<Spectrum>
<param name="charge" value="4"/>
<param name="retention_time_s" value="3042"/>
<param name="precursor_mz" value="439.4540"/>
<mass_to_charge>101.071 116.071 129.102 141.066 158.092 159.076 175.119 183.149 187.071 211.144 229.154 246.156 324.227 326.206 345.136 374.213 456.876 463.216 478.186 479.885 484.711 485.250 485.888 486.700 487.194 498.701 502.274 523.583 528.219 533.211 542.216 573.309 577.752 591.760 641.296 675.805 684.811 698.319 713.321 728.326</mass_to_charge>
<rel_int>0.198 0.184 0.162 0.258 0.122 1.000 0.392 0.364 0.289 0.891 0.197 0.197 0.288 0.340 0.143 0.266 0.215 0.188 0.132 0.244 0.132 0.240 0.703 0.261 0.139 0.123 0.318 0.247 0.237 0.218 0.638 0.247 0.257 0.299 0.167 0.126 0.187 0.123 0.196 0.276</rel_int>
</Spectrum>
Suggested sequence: DALSSVQESQVAQQAR with a calcium ion in place of two protons (+37.947 Da) (unlocalised) 0.90
Protein match: Apolipoprotein C-III (APOC3, P02656)
Organism: Homo sapiens
Fragment assignments:
Q immonium: 101.071
y(1)-NH3: 158.092
a(2): 159.076
y(1): 175.119
b(2): 187.071
y(2): 246.156
y(3): 374.213
y(4)-NH3: 485.250
y(4): 502.274
y(5): 573.309
y(10)^2: 591.760
y(11)^2: 641.296
y(12)-H2O^2: 675.805
y(12)^2: 684.811
y(13)^2: 728.326

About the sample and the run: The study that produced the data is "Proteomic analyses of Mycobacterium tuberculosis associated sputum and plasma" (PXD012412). Organisms in this study: Mycobacterium tuberculosis and Homo sapiens. Sample details: material: blood plasma; extract: FASP tryptic digest. Digestion protease: trypsin. Instrument = Q Exactive; fragmentation = HCD.